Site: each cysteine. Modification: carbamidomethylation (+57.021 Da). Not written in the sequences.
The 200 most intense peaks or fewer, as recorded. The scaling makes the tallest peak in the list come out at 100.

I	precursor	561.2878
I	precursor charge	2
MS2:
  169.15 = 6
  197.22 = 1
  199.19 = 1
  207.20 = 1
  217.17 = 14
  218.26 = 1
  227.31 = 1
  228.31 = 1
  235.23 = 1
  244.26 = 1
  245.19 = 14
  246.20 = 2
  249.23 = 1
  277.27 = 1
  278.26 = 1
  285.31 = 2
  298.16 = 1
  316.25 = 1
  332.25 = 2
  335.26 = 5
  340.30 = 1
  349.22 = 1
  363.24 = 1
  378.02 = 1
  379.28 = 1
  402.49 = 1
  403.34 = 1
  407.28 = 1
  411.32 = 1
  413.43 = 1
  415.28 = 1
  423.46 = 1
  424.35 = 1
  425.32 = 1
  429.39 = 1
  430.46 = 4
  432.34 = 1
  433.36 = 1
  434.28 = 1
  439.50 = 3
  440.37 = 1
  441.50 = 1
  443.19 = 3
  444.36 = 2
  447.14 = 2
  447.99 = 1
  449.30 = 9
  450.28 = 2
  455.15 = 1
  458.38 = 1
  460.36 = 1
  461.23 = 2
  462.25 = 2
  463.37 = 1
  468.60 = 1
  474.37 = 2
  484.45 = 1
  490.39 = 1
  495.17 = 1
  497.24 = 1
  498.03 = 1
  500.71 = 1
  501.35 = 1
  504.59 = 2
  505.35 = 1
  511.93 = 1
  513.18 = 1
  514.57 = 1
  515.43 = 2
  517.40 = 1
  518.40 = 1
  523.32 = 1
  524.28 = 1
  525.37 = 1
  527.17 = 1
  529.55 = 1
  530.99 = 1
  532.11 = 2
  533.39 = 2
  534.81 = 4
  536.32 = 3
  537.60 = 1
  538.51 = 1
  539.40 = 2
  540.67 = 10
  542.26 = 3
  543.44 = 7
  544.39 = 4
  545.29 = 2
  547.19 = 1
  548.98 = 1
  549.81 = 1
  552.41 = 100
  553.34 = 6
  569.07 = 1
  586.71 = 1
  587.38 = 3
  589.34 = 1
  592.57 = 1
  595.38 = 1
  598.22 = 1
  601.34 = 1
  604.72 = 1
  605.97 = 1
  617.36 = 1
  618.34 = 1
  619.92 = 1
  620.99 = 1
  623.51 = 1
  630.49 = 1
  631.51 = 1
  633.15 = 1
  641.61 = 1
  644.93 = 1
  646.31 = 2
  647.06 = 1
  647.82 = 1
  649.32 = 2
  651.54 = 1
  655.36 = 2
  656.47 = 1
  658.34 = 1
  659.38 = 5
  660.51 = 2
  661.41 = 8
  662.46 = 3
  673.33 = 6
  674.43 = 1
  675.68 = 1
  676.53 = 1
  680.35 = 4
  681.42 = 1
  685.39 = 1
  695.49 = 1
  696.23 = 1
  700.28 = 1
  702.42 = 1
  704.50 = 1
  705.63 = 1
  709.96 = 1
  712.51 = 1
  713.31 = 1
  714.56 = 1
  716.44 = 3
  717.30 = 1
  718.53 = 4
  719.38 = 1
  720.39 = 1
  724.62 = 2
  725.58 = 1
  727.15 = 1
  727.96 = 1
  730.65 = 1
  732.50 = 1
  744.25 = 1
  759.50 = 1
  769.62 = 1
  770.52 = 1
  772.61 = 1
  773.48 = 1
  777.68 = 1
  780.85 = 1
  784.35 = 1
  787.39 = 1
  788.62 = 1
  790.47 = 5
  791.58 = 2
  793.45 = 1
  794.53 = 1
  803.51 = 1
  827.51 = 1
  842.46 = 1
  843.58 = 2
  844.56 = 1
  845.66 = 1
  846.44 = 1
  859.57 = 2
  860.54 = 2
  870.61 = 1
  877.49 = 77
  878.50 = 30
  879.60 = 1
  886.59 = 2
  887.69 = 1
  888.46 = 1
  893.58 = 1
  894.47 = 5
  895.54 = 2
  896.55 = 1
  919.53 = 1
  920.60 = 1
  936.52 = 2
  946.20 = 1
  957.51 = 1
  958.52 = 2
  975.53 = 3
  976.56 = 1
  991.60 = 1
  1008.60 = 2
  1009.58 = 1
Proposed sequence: LMSEVLNGMK, 99%
PTMs: none
Chemical formula: C47H84N12O15S2
Explained intensity: 57%
Backbone bonds with an ion: 7 of 9
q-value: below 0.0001
Residues whose order the peaks leave open: V5-L6, G8-M9
Matched peaks: a2 at 217.17, b2 at 245.19, y3 at 335.26, b4-18 at 443.19, y4 at 449.30, y4 13C at 450.28, b4 at 461.23, b5-18 at 542.26, p-18(2+) at 552.41, b6-18 at 655.36, b6-18 13C at 656.47, y6 at 661.41, y6 13C at 662.46, b6 at 673.33, b6 13C at 674.43, y7 at 790.47, y7 13C at 791.58, y8-18 at 859.57, y8 at 877.49, y8 13C at 878.50, b9-17 at 958.52, b9 at 975.53, b9 13C at 976.56, y9 at 1008.60, y9 13C at 1009.58

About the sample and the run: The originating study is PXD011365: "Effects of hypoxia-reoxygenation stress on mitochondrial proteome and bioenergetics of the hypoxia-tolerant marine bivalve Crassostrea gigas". Organism of origin: Magallana gigas. Recorded for this sample: material: gill mitochondria; extract: phosphoprotein-enriched mitochondrial proteins. Protein digestion was performed with trypsin. The fragment scans are low resolution (about ±0.5 m/z).